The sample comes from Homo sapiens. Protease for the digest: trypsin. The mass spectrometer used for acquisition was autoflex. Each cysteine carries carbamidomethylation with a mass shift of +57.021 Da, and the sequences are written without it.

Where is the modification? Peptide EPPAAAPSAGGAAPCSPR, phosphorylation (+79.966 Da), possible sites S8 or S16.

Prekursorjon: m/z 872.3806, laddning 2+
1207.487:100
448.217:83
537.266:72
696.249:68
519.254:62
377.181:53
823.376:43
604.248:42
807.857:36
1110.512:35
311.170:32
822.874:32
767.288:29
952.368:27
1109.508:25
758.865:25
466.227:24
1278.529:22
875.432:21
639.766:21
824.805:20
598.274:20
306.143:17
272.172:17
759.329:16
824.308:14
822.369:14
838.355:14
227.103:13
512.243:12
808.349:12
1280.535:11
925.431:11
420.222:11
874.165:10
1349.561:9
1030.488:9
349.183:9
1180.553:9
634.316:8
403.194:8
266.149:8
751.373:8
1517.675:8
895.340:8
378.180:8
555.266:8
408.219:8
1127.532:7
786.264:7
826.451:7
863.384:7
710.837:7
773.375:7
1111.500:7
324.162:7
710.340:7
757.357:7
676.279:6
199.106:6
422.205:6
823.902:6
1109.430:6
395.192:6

Site = S16; peptide = EPPAAAPSAGGAAPCS[+79.9663]PR. Looking at y5 at 696.249, y6 at 767.288 and y9 at 952.368, the match is with S16, not with S8.

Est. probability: 99%
Marked peaks: 199.106 (a2) | 227.103 (b2) | 266.149 (int(PPA)) | 272.172 (y2) | 306.143 (b3-H2O) | 311.170 (int(PAAA)) | 377.181 (b4-H2O) | 395.192 (b4) | 448.217 (b5-H2O) | 466.227 (b5) | 519.254 (b6-H2O) | 537.266 (b6) | 555.266 (y12-H3PO4(2+)) | 598.274 (y5-H3PO4) | 604.248 (y12(2+)) | 634.316 (b7) | 639.766 (y13(2+)) | 696.249 (y5) | 710.340 (y16-H3PO4(2+)) | 710.837 (y16-H3PO4(2+)+i) | 758.865 (y17-H3PO4(2+)) | 759.329 (y16(2+)) | 767.288 (y6) | 807.857 (y17(2+)) | 863.384 (prec-H2O(2+)) | 895.340 (y8) | 925.431 (y10-H3PO4) | 952.368 (y9) | 1030.488 (b13-H2O) | 1109.508 (y12-H3PO4) | 1127.532 (b14-H2O) | 1180.553 (y13-H3PO4) | 1207.487 (y12) | 1278.529 (y13) | 1349.561 (y14)